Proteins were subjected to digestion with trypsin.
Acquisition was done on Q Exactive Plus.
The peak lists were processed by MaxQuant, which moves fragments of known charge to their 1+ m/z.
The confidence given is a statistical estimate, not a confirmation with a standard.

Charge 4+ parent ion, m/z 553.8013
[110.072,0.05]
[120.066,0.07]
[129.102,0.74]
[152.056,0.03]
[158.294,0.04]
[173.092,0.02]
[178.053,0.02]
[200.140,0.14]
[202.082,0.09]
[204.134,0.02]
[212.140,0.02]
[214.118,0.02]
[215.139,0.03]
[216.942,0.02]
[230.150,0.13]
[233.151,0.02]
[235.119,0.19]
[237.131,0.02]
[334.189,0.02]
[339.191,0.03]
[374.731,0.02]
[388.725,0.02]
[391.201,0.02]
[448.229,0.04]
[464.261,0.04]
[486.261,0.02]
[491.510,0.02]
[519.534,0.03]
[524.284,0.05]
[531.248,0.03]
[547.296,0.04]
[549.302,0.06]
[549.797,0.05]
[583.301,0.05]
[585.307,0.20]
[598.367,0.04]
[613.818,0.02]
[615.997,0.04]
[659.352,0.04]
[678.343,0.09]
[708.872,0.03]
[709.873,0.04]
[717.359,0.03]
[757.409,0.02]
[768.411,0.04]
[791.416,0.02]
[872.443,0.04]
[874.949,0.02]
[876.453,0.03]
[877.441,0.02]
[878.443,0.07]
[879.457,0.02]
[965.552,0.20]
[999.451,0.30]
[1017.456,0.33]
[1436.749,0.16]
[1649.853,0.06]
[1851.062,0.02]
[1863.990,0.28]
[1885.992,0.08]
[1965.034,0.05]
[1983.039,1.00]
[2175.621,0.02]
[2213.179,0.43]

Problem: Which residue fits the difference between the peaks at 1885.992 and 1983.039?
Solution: It works out to 97.047, which fits proline (P) (residue mass 97.053).

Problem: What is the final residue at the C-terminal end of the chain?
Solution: Threonine, i.e. T.

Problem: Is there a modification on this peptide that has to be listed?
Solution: Modifications to report: none.

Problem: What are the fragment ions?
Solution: y19 at 1983.04 | y14 at 1436.75 | b2 at 230.15 | y18 at 1885.99 | y1 at 120.07 | b16 at 1649.85 | parent-H2O⁴⁺ at 549.30 | immonium H at 110.07 | y11²⁺ at 583.30 | y19-H2O at 1965.03 | b4 at 464.26 | internal-PHVN at 448.23 | internal-PHVNV at 547.30 | y8 at 872.44 | y14-H2O²⁺ at 709.87 | y15²⁺ at 768.41 | y2-H2O at 215.14 | b6²⁺ at 339.19 | b2-H2O at 212.14 | y9²⁺ at 486.26 | y2 at 233.15 | internal-PHV at 334.19 | b7²⁺ at 388.73

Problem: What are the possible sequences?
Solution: TKPHVNVGTIGHVDHGKTTLT [very high, 99%]

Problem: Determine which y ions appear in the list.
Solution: y1, y2, y8, y9, y11, y14, y15, y18 and y19.

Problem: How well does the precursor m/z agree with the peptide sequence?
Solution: Theory gives m/z 553.8013; the error is then 0.0 ppm.

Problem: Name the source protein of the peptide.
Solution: Elongation factor Tu (tufA, P0A6N3), residues 9 to 29.